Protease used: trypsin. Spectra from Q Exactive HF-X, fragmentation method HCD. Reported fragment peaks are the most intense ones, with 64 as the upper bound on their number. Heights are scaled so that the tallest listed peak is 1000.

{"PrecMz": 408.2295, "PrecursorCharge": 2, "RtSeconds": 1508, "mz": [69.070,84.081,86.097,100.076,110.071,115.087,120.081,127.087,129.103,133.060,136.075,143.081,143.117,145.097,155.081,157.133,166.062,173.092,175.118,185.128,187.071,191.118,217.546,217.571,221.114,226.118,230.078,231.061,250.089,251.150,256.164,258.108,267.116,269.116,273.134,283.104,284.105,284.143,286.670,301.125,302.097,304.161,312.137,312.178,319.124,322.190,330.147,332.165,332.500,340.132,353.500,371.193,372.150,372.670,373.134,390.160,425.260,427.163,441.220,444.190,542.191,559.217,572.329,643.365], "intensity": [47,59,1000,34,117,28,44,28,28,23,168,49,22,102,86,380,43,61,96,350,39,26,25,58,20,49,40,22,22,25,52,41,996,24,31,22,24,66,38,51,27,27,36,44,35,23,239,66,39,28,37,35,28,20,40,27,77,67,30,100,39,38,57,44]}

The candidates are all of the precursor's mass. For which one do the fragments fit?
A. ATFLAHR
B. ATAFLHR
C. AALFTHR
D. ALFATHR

Pick B, ATAFLHR.

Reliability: 95%
Peak labels:
86.097 Imm-L/I
110.071 Imm-H
120.081 Imm-F
145.097 a(2)
155.081 b(2)-H2O
173.092 b(2)
175.118 y(1)
226.118 b(3)-H2O
286.670 y(4)++
312.178 y(2)
322.190 y(5)++
425.260 y(3)
572.329 y(4)
643.365 y(5)